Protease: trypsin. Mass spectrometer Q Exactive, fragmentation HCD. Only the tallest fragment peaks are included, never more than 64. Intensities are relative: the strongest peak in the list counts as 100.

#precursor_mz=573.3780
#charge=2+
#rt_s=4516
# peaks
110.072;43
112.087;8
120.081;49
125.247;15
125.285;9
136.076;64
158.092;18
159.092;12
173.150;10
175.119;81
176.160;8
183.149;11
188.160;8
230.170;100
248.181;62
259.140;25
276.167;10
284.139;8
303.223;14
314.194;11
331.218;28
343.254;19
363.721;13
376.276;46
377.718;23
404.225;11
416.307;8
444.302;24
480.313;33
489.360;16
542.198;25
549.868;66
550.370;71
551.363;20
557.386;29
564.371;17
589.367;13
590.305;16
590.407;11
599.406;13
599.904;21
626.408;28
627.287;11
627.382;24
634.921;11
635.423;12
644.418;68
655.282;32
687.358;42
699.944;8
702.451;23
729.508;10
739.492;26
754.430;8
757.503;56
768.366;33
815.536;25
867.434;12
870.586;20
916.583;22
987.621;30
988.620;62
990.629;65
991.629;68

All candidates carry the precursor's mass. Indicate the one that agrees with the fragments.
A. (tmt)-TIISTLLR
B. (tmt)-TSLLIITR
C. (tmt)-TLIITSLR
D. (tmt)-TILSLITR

D fits best. Match counts for b and y ions: 8 for A, 7 for B, 7 for C and 11 for D.

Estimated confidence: 99%
Explained peaks: 230.170 (tag ion); 175.119 (y1); 644.418 (b4); 757.503 (b5); 557.386 (b3); 331.218 (b1); 626.408 (b4-H2O); 739.492 (b5-H2O); 815.536 (y7); 259.140 (y2-NH3); 444.302 (b2); 702.451 (y6); 870.586 (b6); 158.092 (y1-NH3); 564.371 (precursor-H2O(2+)); 303.223 (a1); 589.367 (y5); 276.167 (y2); 729.508 (a5); 112.087 (immonium R-NH3); 416.307 (a2)